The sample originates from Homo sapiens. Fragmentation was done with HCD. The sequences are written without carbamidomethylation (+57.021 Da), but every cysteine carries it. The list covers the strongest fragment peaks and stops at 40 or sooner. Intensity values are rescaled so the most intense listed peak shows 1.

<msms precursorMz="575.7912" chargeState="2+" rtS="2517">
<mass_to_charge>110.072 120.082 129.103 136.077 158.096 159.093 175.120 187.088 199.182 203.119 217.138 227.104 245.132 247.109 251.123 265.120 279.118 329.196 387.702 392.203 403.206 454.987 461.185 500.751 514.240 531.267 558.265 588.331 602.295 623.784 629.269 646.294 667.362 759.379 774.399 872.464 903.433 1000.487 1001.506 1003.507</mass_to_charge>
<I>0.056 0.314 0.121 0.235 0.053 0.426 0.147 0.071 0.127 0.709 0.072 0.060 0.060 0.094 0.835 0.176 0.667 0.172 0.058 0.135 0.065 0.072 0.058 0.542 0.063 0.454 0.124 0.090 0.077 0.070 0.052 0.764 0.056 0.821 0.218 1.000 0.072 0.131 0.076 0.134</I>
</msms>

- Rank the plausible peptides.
  #1 FMLLDQNNR (confidence 0.99)

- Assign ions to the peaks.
  175.120: y1
403.206: y3
531.267: y4
646.294: y5
759.379: y6
872.464: y7
1003.507: y8
279.118: b2
392.203: b3
514.240: y4-NH3
629.269: y5-NH3
251.123: a2
217.138: int(ML-CO)
245.132: int(ML)
120.082: immonium F

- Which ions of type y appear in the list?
  y1, y3, y4, y5, y6, y7 and y8.